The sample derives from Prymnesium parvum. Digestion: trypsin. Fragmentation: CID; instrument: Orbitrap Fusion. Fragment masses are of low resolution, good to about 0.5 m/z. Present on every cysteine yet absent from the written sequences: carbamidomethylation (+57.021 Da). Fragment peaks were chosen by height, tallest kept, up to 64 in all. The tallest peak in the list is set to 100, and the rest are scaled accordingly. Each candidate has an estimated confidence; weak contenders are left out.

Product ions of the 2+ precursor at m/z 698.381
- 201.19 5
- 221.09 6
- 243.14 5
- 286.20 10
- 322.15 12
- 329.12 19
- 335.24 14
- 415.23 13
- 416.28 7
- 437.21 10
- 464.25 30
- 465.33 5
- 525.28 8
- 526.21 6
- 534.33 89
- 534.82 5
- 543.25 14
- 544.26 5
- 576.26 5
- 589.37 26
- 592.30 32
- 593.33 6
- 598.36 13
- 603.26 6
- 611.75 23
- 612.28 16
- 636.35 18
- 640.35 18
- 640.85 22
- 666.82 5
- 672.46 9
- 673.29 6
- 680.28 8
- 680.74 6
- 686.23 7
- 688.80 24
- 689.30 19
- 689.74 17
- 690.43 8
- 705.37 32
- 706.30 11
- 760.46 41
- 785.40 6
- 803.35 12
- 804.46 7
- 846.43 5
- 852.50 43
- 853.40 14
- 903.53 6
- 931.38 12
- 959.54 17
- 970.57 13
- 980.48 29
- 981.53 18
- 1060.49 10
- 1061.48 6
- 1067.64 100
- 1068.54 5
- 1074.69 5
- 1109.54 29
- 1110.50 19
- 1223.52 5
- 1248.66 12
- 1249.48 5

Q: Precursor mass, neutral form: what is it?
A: 1394.747 Da, where the mass equals 2 times (m/z − 1.00728).

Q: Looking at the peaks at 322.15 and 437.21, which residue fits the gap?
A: Taking the difference yields 115.06, in agreement with aspartate (D), residue mass 115.03.

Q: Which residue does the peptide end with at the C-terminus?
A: Residue: arginine (R).

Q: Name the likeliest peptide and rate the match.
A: AEQPPLPLIDFR
Conf.: very strong
Lower-ranked matches: nothing close

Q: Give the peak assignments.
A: 201.19: b(2)+, 322.15: y(2)+, 329.12: b(3)+, 437.21: y(3)+, 525.28: y(9)-H2O++, 534.33: y(9)++, 589.37: y(10)-H2O++, 598.36: y(10)++, 636.35: b(6)+, 689.30: parent-H2O++, 705.37: a(7)+, 760.46: y(6)+, 846.43: b(8)+, 959.54: b(9)+, 970.57: y(8)+, 1067.64: y(9)+, 1068.54: y(9)+ iso1, 1074.69: b(10)+

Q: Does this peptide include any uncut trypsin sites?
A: Zero.

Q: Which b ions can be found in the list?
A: b2, b3, b6, b8, b9 and b10.

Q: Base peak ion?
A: The signal at m/z 1067.64 is annotated y(9)+: the last 9 residues (PPLPLIDFR), charge 1+.